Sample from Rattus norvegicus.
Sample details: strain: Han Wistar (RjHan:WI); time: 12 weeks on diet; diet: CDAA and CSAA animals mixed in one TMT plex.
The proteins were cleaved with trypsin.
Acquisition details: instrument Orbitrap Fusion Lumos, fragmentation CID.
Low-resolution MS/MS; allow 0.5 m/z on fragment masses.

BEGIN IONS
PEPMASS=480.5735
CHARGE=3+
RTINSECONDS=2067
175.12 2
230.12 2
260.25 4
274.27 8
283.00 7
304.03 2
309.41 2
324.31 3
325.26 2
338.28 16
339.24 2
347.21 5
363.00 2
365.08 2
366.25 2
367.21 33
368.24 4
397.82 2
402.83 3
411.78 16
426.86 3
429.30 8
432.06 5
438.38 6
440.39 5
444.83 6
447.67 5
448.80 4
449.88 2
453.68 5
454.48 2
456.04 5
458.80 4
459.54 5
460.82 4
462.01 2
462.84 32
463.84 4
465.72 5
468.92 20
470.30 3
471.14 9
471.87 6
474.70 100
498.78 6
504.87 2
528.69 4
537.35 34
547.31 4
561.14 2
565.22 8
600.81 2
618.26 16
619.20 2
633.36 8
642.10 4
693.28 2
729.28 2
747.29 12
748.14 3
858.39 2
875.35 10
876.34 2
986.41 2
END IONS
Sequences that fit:
1. (tmt)-HPTQEGEQER - 0.99
Modifications: a TMT 6/10/11-plex tag on the N-terminus; Chemical formula: C56[13C]4H95N18[15N]O22; Calculated mass: 1438.7004 Da; Mass error: -1.2 ppm; Explained intensity: 60%; Cleavages seen: 6 of 9; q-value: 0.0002; From protein: Solute carrier family 35 member F6 (Slc35f6, Q5RKH7); Residues: 350-359; Species: Rattus norvegicus; Stretches of unproven order: P2-T3, E7-E9
Peak labels: 175.12 = y1; 274.27 = b3-H2O²⁺; 338.28 = b4-H2O²⁺; 347.21 = b4²⁺; 367.21 = b1; 368.24 = b1+i; 411.78 = b5²⁺; 438.38 = y7²⁺; 440.39 = b6²⁺; 474.70 = prec-H2O³⁺; 537.35 = a3 or y9²⁺; 547.31 = b3-H2O; 561.14 = y4; 565.22 = b3; 618.26 = y5; 619.20 = y5+i; 633.36 = b9²⁺; 693.28 = b4; 747.29 = y6; 748.14 = y6+i; 875.35 = y7; 876.34 = y7+i